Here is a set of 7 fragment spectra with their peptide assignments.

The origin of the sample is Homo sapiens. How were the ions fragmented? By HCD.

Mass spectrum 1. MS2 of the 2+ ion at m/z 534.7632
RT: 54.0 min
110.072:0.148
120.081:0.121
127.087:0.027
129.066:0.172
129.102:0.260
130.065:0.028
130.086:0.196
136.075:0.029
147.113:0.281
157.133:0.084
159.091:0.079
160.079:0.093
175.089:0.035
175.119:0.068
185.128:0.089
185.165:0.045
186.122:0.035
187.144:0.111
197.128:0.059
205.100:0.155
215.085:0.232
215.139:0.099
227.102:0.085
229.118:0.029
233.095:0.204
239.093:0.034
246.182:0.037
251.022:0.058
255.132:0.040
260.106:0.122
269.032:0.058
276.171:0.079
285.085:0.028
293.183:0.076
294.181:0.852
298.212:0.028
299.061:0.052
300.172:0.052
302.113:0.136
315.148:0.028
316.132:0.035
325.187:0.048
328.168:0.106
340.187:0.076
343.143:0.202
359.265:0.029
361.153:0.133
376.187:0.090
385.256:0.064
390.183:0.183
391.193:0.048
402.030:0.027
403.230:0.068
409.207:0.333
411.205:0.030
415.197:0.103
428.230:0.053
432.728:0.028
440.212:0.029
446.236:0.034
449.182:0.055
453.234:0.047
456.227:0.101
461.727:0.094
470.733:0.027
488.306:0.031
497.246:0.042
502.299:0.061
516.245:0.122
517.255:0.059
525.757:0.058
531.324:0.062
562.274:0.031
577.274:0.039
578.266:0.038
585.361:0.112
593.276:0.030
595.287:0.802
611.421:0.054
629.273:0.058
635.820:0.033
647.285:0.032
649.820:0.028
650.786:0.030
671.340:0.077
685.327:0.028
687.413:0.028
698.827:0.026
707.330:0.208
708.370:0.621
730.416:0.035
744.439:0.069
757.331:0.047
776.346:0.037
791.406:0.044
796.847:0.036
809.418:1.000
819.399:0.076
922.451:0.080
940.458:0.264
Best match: GAMTIWDFK [very high, 99%]
Peaks accounted for:
m/z 120.081: immonium F
m/z 129.066: b2
m/z 129.102: y1-H2O
m/z 130.086: y1-NH3
m/z 147.113: y1
m/z 159.091: immonium W
m/z 187.144: internal TI-CO
m/z 197.128: internal TI-H2O
m/z 205.100: internal MT-CO
m/z 215.085: internal MT-H2O
m/z 215.139: internal TI
m/z 233.095: internal MT
m/z 260.106: b3
m/z 276.171: y2-H2O
m/z 294.181: y2
m/z 300.172: internal IW
m/z 302.113: internal WD
m/z 343.143: b4-H2O
m/z 361.153: b4
m/z 391.193: y3-H2O
m/z 409.207: y3
m/z 415.197: internal IWD
m/z 449.182: internal WDF
m/z 456.227: b5-H2O
m/z 461.727: y7-H2O++
m/z 470.733: y7++
m/z 497.246: y8-H2O++
m/z 516.245: internal TIWD
m/z 525.757: precursor-H2O++
m/z 577.274: y4-H2O
m/z 595.287: y4
m/z 708.370: y5
m/z 757.331: b7-H2O
m/z 791.406: y6-H2O
m/z 809.418: y6
m/z 922.451: y7-H2O
m/z 940.458: y7

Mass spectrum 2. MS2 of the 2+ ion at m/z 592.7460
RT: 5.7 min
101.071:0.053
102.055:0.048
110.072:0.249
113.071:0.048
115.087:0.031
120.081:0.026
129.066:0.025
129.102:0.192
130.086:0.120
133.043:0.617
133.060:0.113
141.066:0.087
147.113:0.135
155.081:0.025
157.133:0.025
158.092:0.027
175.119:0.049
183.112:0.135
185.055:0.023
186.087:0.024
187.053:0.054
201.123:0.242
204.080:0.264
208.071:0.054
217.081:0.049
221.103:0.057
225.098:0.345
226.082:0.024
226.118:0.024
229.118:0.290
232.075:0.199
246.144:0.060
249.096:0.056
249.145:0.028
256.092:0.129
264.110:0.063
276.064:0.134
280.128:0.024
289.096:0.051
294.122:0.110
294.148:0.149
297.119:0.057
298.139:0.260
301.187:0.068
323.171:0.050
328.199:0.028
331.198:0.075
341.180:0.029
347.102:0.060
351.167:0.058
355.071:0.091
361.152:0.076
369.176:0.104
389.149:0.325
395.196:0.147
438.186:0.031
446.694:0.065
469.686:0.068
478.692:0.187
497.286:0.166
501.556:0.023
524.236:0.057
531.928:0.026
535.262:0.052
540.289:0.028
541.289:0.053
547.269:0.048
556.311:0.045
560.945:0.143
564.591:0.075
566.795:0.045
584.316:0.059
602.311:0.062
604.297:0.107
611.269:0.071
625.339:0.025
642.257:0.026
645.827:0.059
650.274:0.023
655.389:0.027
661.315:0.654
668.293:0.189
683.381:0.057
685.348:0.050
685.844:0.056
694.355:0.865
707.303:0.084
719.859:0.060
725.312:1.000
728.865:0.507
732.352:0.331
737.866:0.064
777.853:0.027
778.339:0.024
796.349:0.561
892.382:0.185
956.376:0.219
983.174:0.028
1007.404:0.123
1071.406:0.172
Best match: LDC(+57.02)AGGSETM(+15.99)K [high, 90%]
Peaks accounted for:
m/z 102.055: immonium E
m/z 129.102: y1-H2O
m/z 130.086: y1-NH3
m/z 133.043: immonium C(cam)
m/z 147.113: y1
m/z 186.087: internal AGG
m/z 201.123: a2
m/z 229.118: b2
m/z 289.096: internal C(+57.02)AG
m/z 294.148: y2
m/z 331.198: y3-CH4SO
m/z 347.102: internal DC(+57.02)A
m/z 361.152: a3
m/z 389.149: b3
m/z 395.196: y3
m/z 446.694: y9-CH4SO++
m/z 469.686: y9-H2O++
m/z 478.692: y9++
m/z 524.236: y4
m/z 547.269: y5-CH4SO
m/z 604.297: y6-CH4SO
m/z 611.269: y5
m/z 650.274: y6-H2O
m/z 661.315: y7-CH4SO
m/z 668.293: y6
m/z 707.303: y7-H2O
m/z 725.312: y7
m/z 732.352: y8-CH4SO
m/z 778.339: y8-H2O
m/z 796.349: y8
m/z 892.382: y9-CH4SO
m/z 956.376: y9
m/z 1007.404: y10-CH4SO
m/z 1071.406: y10

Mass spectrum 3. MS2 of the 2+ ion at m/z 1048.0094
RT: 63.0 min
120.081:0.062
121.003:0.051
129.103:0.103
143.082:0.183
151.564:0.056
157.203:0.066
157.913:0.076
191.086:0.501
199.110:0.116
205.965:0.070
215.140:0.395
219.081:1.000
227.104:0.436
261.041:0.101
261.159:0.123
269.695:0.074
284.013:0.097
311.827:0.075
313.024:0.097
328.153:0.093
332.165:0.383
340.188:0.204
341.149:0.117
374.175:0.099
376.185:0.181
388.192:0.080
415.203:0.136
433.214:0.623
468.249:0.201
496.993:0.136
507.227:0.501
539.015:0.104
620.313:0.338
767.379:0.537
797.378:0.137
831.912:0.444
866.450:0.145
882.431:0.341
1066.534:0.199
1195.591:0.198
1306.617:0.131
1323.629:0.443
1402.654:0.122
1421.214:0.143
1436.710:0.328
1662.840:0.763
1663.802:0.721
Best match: SMLTPELQEAEVFIMDNK [very high, 99%]
Peaks accounted for:
m/z 120.081: immonium F
m/z 129.103: y1-H2O
m/z 191.086: a2
m/z 199.110: internal TP
m/z 215.140: internal LT
m/z 219.081: b2
m/z 227.104: internal PE
m/z 261.159: y2
m/z 328.153: internal TPE
m/z 332.165: b3
m/z 340.188: internal PEL
m/z 376.185: y3
m/z 415.203: b4-H2O
m/z 433.214: b4
m/z 468.249: internal PELQ
m/z 507.227: y4
m/z 620.313: y5
m/z 767.379: y6
m/z 831.912: y14++
m/z 866.450: y7
m/z 882.431: y15++
m/z 1066.534: y9
m/z 1195.591: y10
m/z 1306.617: y11-NH3
m/z 1323.629: y11
m/z 1436.710: y12

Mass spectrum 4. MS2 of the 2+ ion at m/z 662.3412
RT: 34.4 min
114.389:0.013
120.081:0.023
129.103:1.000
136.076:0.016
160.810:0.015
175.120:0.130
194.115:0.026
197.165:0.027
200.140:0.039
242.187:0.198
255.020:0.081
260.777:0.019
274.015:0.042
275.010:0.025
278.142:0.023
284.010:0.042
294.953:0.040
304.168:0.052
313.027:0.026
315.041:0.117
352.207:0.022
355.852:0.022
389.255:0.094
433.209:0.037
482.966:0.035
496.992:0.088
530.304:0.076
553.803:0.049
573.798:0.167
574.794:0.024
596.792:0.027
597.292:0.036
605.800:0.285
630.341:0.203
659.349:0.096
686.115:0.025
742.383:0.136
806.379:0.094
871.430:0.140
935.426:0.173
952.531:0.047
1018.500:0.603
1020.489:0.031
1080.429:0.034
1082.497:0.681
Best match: IKFEM(+15.99)EQNLR [high, 90%]
Peaks accounted for:
m/z 120.081: immonium F
m/z 175.120: y1
m/z 242.187: b2
m/z 389.255: b3
m/z 530.304: y4
m/z 573.798: y9-CH4SO++
m/z 596.792: y9-H2O++
m/z 597.292: y9-NH3++
m/z 605.800: y9++
m/z 630.341: precursor-CH4SO++
m/z 659.349: y5
m/z 742.383: y6-CH4SO
m/z 806.379: y6
m/z 871.430: y7-CH4SO
m/z 935.426: y7
m/z 1018.500: y8-CH4SO
m/z 1082.497: y8

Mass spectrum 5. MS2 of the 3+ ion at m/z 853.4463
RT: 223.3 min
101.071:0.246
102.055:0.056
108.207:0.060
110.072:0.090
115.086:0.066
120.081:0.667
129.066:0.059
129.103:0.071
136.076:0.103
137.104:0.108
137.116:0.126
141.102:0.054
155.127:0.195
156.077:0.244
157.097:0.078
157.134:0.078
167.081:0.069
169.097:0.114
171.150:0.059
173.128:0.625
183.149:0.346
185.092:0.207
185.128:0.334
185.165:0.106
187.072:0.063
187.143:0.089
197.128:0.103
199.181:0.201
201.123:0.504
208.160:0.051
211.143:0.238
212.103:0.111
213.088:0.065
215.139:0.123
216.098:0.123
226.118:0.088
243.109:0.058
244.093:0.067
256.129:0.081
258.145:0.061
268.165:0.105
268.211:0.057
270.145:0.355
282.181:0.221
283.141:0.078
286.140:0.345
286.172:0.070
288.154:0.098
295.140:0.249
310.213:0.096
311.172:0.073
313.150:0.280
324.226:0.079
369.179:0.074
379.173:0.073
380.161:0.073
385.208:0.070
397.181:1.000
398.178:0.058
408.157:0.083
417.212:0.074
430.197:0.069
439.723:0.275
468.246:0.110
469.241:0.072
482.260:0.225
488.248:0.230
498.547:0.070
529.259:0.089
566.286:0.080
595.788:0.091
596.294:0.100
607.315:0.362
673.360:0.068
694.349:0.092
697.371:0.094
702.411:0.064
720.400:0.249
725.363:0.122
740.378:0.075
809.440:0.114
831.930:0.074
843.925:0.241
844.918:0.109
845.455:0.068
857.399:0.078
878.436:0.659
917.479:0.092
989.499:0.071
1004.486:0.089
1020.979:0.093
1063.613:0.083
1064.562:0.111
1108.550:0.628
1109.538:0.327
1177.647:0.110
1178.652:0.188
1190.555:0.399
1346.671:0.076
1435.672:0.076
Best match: SLSFPILNPALSQPSQPSSPLPGSH [high, 90%]
Peaks accounted for:
m/z 101.071: immonium Q
m/z 110.072: immonium H
m/z 120.081: immonium F
m/z 156.077: y1
m/z 173.128: a2
m/z 201.123: b2
m/z 243.109: y2
m/z 268.165: internal LPG
m/z 270.145: b3-H2O
m/z 282.181: internal PAL
m/z 283.141: internal NPA
m/z 288.154: b3
m/z 295.140: internal SQP-H2O
m/z 313.150: internal SQP
m/z 324.226: internal PIL
m/z 369.179: internal PSSP
m/z 379.173: y4-H2O
m/z 385.208: internal SSPL
m/z 397.181: y4
m/z 417.212: b4-H2O
m/z 439.723: y9++
m/z 482.260: internal PSSPL
m/z 595.788: y12++
m/z 596.294: y12++ M+1
m/z 607.315: y6
m/z 694.349: y7
m/z 843.925: y17++
m/z 878.436: y9

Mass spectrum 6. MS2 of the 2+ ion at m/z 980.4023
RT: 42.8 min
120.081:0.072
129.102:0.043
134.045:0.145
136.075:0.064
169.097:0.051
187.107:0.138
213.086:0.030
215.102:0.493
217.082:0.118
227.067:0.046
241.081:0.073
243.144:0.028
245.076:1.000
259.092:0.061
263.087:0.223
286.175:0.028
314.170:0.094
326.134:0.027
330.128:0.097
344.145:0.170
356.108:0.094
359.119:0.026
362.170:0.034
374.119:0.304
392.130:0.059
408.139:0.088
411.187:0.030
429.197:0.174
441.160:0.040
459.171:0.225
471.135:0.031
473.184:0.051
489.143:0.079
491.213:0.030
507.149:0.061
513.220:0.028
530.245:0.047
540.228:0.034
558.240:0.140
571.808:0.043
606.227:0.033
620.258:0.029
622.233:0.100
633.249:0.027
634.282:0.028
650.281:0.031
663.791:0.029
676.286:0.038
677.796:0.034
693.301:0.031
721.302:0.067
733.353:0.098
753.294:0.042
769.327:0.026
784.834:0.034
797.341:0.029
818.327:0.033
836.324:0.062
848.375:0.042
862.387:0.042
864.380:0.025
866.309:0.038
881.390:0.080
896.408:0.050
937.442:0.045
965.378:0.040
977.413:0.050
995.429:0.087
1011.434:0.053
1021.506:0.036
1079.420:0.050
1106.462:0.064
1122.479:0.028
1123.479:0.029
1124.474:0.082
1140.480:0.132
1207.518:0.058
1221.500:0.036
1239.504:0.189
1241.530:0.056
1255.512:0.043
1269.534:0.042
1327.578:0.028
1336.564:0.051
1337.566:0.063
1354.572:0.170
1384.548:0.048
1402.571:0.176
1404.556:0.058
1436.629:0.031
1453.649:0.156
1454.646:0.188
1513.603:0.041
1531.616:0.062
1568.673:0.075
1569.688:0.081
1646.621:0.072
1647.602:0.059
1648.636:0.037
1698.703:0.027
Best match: VDVDEYDENKFVDEED [very high, 99%]
Peaks accounted for:
m/z 120.081: immonium F
m/z 134.045: y1
m/z 136.075: immonium Y
m/z 187.107: a2
m/z 215.102: b2
m/z 241.081: internal EE-H2O
m/z 243.144: internal NK
m/z 245.076: y2-H2O
m/z 259.092: internal EE
m/z 263.087: y2
m/z 286.175: a3
m/z 314.170: b3
m/z 326.134: internal VDE-H2O
m/z 330.128: internal DVD
m/z 344.145: internal VDE
m/z 359.119: internal DEN
m/z 362.170: internal FVD
m/z 374.119: y3-H2O
m/z 392.130: y3
m/z 408.139: internal DEY
m/z 411.187: b4-H2O
m/z 429.197: b4
m/z 459.171: internal DVDE
m/z 473.184: internal VDEE
m/z 489.143: y4-H2O
m/z 491.213: internal FVDE
m/z 507.149: y4
m/z 530.245: a5
m/z 540.228: b5-H2O
m/z 558.240: b5
m/z 606.227: y5
m/z 620.258: y10++
m/z 677.796: b11++
m/z 721.302: b6
m/z 753.294: y6
m/z 784.834: b13++
m/z 818.327: b7-H2O
m/z 836.324: b7
m/z 881.390: y7
m/z 965.378: b8
m/z 977.413: y8-H2O
m/z 995.429: y8
m/z 1079.420: b9
m/z 1106.462: y9-H2O
m/z 1124.474: y9
m/z 1207.518: b10
m/z 1221.500: y10-H2O
m/z 1239.504: y10
m/z 1336.564: b11-H2O
m/z 1337.566: b11-NH3
m/z 1354.572: b11
m/z 1384.548: y11-H2O
m/z 1402.571: y11
m/z 1436.629: b12-NH3
m/z 1453.649: b12
m/z 1454.646: b12 M+1
m/z 1513.603: y12-H2O
m/z 1531.616: y12
m/z 1568.673: b13
m/z 1569.688: b13 M+1
m/z 1646.621: y13

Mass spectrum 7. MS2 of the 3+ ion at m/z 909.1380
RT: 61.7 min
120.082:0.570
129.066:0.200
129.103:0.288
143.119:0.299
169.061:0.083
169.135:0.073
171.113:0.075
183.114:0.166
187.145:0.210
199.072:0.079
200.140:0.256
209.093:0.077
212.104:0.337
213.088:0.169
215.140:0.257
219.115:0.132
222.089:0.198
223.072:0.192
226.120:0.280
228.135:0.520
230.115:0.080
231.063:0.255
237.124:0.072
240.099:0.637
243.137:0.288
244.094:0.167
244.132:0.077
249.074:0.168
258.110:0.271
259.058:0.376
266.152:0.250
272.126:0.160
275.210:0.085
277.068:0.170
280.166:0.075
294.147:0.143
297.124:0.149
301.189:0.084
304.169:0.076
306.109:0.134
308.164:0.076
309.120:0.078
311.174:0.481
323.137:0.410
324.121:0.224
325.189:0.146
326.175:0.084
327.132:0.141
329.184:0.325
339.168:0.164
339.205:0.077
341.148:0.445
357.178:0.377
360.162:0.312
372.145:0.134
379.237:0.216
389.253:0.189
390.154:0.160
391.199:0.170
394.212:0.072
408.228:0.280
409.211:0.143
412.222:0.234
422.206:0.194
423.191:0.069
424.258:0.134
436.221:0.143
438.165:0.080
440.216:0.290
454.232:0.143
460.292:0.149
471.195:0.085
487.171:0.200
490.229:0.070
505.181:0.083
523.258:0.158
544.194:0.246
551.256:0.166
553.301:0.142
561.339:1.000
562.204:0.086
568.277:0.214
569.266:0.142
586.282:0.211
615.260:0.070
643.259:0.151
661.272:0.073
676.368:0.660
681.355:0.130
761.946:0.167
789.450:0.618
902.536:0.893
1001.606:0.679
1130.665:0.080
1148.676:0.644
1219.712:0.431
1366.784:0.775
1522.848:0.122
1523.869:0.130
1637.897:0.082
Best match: (+42.01)-GIEQTIC(+57.02)MLDGVFAFVLLDTANKK [very high, 99%]
Peaks accounted for:
m/z 120.082: immonium F
m/z 129.103: y1-H2O
m/z 272.126: internal DGV
m/z 275.210: y2
m/z 304.169: internal GVF
m/z 360.162: internal MLD
m/z 389.253: y3
m/z 460.292: y4
m/z 561.339: y5
m/z 676.368: y6
m/z 761.946: y14++
m/z 789.450: y7
m/z 902.536: y8
m/z 1001.606: y9
m/z 1130.665: y10-H2O
m/z 1148.676: y10
m/z 1219.712: y11
m/z 1366.784: y12
m/z 1637.897: y15